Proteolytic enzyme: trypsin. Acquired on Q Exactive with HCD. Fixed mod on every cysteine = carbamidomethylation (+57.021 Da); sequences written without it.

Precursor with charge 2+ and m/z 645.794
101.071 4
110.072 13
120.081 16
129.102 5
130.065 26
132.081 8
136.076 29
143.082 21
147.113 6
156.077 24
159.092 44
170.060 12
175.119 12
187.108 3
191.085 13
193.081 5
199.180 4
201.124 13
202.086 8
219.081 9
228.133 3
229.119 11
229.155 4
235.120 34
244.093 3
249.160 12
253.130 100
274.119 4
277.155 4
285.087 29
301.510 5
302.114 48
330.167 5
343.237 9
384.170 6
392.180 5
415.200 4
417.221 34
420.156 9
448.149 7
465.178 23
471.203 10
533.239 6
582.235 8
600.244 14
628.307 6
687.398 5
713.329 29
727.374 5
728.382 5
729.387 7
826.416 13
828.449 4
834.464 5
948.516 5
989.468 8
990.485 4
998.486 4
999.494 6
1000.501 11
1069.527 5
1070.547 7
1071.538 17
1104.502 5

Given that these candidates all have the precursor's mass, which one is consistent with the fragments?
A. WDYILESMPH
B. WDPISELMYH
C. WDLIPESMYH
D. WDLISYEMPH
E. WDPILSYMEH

The answer is A, WDYILESMPH. Per candidate, the matched b and y ions number 11 for A, 4 for B, 5 for C, 7 for D and 4 for E.

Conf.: 0.99
Peak assignments: 253.130: y_2, 302.114: b_2, 159.092: immonium W, 235.120: y_2-H2O, 713.329: y_6, 136.076: immonium Y, 156.077: y_1, 465.178: b_3, 600.244: y_5, 191.085: internal-SM-CO, 826.416: y_7, 110.072: immonium H, 249.160: internal-YI-CO, 471.203: y_4, 219.081: internal-SM, 989.468: y_8, 582.235: y_5-H2O, 384.170: y_3, 1104.502: y_9, 330.167: internal-LES, 392.180: internal-DYI, 274.119: a_2, 277.155: internal-YI